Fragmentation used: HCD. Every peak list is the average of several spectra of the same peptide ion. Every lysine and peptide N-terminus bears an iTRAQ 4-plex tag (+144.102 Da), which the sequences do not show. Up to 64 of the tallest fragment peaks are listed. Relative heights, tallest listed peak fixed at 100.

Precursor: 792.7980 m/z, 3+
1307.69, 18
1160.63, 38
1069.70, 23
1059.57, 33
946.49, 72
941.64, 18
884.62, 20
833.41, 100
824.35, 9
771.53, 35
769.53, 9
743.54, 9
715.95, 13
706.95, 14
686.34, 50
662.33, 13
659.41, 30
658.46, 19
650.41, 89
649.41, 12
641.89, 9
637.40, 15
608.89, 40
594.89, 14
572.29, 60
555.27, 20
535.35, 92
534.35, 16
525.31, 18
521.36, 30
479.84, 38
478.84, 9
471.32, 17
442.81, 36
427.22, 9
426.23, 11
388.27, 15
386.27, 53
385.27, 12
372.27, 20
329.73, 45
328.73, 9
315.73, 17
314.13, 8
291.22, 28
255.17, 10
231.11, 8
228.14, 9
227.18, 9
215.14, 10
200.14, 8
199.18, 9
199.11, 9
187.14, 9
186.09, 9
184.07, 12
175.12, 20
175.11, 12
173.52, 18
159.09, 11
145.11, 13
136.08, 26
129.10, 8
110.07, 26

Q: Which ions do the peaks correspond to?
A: 175.12 is y1 +R, 572.29 is y4 +PWN, 686.34 is y5 +N, 833.41 is y6 +F, 946.49 is y7 +L, 1059.57 is y8 +L, 1160.63 is y9 +T, 1307.69 is y10 +F, 329.73 is b3^2 +KQL, 771.53 is b4 +L, 386.27 is b4^2, 884.62 is b5 +L, 442.81 is b5^2, 941.64 is b6 +G, 471.32 is b6^2, 1069.70 is b7 +Q, 535.35 is b7^2, 608.89 is b8^2 +F, 659.41 is b9^2 +T, 715.95 is b10^2 +L, 555.27 is y4-NH3, 650.41 is b9-H2O^2, 706.95 is b10-H2O^2, 743.54 is a4, 186.09 is int(GQ), 187.14 is int(TL-CO), 199.18 is int(LL-CO), 215.14 is int(TL), 227.18 is int(LL), 159.09 is imm. W, 145.11 is tag ion

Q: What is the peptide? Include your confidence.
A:
1. KQLLLGQFTLLFNPWNR | 0.99

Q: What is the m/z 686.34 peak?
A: You are looking at y5 at m/z 686.34, which corresponds to the last 5 residues (NPWNR), charge 1+.

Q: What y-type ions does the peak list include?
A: y1, y4, y5, y6, y7, y8, y9 and y10.

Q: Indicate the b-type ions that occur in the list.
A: b3, b4, b5, b6, b7, b8, b9 and b10.